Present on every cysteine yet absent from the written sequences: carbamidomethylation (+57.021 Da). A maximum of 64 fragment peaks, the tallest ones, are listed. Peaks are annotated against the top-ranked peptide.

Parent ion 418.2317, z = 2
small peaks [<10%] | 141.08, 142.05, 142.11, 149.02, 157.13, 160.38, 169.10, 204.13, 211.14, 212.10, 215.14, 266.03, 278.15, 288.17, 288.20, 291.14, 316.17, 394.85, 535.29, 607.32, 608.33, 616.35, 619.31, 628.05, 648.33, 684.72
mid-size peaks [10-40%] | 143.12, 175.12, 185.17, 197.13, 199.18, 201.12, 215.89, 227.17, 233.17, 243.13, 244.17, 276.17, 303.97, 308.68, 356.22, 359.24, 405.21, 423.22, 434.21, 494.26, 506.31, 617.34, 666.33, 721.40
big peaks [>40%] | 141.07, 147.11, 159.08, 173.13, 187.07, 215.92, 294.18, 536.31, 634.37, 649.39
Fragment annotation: y1 +K 147.11, y2 +F 294.18, y3 +E 423.22, y4 +L 536.31, y5 +L 649.39, b2 +GE 187.07, y2-H2O 276.17, y3-H2O 405.21, a2 159.08, int ELL 356.22
Likeliest peptide: GELLEFK
Certainty: 0.98
Molecular formula: C39H62N8O12
Theoretical neutral mass: 834.4487 Da
Precursor error: +0.2 ppm
Intensity explained: 34%
Protein: Epithelial stromal interaction 1 (EPSTI1, A0AAA9TSQ8)
Protein's organism: Bos taurus

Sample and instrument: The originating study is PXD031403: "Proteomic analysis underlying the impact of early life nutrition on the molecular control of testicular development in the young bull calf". In terms of species, the sample is from Bos taurus. The sample: material: testes parenchyma. Digested with trypsin. The instrument was Q Exactive, and the fragmentation method was HCD.